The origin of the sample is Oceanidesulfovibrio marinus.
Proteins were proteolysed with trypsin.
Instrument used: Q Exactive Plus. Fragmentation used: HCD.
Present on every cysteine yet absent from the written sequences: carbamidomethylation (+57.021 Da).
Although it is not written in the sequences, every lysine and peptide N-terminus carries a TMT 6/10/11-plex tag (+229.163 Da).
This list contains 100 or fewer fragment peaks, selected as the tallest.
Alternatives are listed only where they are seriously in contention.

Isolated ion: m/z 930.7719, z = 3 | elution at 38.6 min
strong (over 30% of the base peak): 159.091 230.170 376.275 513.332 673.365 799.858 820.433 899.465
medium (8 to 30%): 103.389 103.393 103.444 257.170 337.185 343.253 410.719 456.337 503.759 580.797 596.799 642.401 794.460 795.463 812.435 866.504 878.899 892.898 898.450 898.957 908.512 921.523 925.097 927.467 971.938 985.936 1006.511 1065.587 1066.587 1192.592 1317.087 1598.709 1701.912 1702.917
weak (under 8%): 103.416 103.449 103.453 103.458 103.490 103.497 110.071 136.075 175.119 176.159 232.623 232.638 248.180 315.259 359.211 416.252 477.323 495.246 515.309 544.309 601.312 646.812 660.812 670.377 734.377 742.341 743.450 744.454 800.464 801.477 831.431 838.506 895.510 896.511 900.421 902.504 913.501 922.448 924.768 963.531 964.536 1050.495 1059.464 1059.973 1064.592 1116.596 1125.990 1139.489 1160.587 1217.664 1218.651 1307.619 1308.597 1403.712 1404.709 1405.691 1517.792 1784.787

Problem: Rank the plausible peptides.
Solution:
- ERPQQYECYDWWFCHK - 0.99

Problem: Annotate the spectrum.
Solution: 110.071 (imm. H), 136.075 (imm. Y), 159.091 (imm. W), 230.170 (intact tag), 257.170 (y2 2+), 337.185 (y3 2+), 359.211 (b1), 376.275 (y1), 410.719 (y4 2+), 495.246 (y5-NH3 2+), 503.759 (y5 2+), 513.332 (y2), 515.309 (b2), 580.797 (b7 2+), 596.799 (y6 2+), 660.812 (b8 2+), 673.365 (y3), 742.341 (b9 2+), 799.858 (b10 2+), 820.433 (y4), 892.898 (b11 2+), 924.768 (p-H2O 3+), 925.097 (p-NH3 3+), 985.936 (b12 2+), 1006.511 (y5), 1059.464 (b13 2+), 1059.973 (b13 2+ isotope), 1139.489 (b14 2+), 1160.587 (b7), 1192.592 (y6), 1307.619 (y7), 1598.709 (b10), 1784.787 (b11)
Probably co-isolated: LLGETGYTPGYTK, 2+, precursor 929.52. Ions: 456.337 (b2), 477.323 (y2), 642.401 (b4), 743.450 (b5), 794.460 (y5), 800.464 (b6), 895.510 (y6), 963.531 (b7), 1218.651 (b10)